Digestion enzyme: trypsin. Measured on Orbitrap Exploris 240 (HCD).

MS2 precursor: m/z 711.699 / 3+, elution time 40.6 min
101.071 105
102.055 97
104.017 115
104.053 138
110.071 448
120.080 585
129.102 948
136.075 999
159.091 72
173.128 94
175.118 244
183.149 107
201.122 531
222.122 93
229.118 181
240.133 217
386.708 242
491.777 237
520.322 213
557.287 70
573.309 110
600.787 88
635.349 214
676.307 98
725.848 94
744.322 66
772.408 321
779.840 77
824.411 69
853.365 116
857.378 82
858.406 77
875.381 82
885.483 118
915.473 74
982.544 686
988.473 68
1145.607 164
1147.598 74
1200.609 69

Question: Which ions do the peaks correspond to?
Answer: Q immonium 101.071; E immonium 102.055; H immonium 110.071; F immonium 120.080; Y immonium 136.075; y(1) 175.118; a(2) 201.122; b(2) 229.118; y(6)++ 386.708; y(8)++ 491.777; y(4) 520.322; b(5) 557.287; y(9)++ 573.309; y(5) 635.349; y(6) 772.408; y(14)++ 824.411; b(8)-H2O 857.378; y(7) 885.483; y(8) 982.544; b(9) 988.473; y(9) 1145.607

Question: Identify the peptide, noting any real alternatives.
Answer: DIEKACQSIYPLHDVFVR
How sure: confident, 99%
Other contenders: none